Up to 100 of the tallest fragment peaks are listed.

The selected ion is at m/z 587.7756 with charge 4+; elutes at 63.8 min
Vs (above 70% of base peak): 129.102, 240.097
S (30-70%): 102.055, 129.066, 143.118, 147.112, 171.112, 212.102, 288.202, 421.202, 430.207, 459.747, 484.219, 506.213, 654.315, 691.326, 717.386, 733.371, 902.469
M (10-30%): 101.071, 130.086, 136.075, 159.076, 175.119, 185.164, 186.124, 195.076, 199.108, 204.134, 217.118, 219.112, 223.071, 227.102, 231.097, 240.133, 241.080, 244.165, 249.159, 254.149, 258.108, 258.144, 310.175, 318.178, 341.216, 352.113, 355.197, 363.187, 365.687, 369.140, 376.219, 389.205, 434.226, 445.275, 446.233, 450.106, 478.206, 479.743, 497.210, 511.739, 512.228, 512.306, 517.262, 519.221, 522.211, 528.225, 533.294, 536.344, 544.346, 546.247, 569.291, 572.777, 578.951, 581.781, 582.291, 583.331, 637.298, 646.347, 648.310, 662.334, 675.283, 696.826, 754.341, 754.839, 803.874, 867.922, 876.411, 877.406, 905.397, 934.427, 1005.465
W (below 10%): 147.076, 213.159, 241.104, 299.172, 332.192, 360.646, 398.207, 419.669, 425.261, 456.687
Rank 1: EQEPEKVDTEEDGKAEVASEK as its M+1 isotope - probable, 90%
Modifications: none; Chemical formula: C96H155N25O43; Matched intensity: 38%; Backbone bonds with an ion: 15 of 20; From protein: A-kinase anchor protein 12 (AKAP12, Q02952); Stretches of unproven order: E1-Q2, P4-E5, T9-E10, G13-K14, S19-E20
Fragment annotation: 147.112 -> y1 | 363.187 -> y3 | 434.226 -> y4 | 533.294 -> y5 | 662.334 -> y6 | 733.371 -> y7 | 459.747 -> y9^2 | 517.262 -> y10^2 | 581.781 -> y11^2 | 696.826 -> y13^2 | 754.341 -> y14^2 | 803.874 -> y15^2 | 867.922 -> y16^2 | 578.951 -> y16^3 | 654.315 -> y18^3 | 258.108 -> b2 | 129.102 -> y1-H2O | 130.086 -> y1-NH3 | 258.144 -> y2-H2O | 572.777 -> y11-H2O^2 | 637.298 -> y12-H2O^2 | 240.097 -> b2-H2O | 241.080 -> b2-NH3 | 369.140 -> b3-H2O | 102.055 -> a1 | 355.197 -> internal-PEK | 569.291 -> internal-PEKVD | 101.071 -> Imm-Q | 754.839 -> y14^2 iso1

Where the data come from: Source species: Homo sapiens. Recorded for this sample: material: cell line; strain: TYKNUCP. Protease: trypsin. The fragments were produced by HCD.